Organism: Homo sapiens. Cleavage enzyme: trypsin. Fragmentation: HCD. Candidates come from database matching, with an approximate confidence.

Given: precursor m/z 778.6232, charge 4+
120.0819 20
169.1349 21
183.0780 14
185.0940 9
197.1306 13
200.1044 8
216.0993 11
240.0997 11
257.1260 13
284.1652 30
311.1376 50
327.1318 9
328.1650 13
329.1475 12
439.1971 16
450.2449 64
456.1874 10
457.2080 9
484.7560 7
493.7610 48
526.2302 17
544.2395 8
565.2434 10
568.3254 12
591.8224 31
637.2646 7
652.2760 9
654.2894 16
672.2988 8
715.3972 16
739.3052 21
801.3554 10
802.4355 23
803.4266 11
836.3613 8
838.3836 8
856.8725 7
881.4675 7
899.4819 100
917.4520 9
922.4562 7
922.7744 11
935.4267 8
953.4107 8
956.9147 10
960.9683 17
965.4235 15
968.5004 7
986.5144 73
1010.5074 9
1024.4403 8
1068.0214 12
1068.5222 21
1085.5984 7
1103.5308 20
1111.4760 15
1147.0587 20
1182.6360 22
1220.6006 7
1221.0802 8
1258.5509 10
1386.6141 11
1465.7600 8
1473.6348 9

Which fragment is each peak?
ion	m/z
y5	568.33
y6 +F	715.40
y7 +S	802.44
y8 +P	899.48
y8 2+	450.24
y9 +S	986.51
y9 2+	493.76
y11 +PV	1182.64
y11 2+	591.82
y14 +PGE	1465.76
y18 2+	917.45
y19 2+ +S	960.97
y20 2+ +V	1010.51
y21 2+ +D	1068.02
y22 2+ +A	1103.53
y23 2+ +S	1147.06
y24 2+ +F	1220.60
b3 +EAQ	329.15
b4 +Q	457.21
b5 +S	544.24
b7 +GA	672.30
b20 2+	965.42
y8-H2O	881.47
y9-H2O	968.50
y9-H2O 2+	484.76
b2-H2O	183.08
b3-H2O	311.14
b4-H2O	439.20
b5-H2O	526.23
b7-H2O	654.29
b8-H2O	801.36
b20-NH3 2+	956.91
int PV-CO	169.13
int SP	185.09
int PV	197.13
int AQ	200.10
int QS	216.10
int QQ	257.13
int PVS	284.17
int AQQ	328.17
immonium F	120.08
y21 2+ isotope	1068.52

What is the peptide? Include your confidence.
1. EAQQSGAFSADVSGSHSPGEPVSPSFANVHK (prob. 99%)

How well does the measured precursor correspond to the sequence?
Using the theoretical m/z of 778.6155, one obtains an error of +9.9 ppm.

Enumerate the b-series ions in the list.
b3, b4, b5, b7 and b20.

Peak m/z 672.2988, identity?
Peak m/z 672.2988 -> b7: the first 7 residues (EAQQSGA), charge 1+.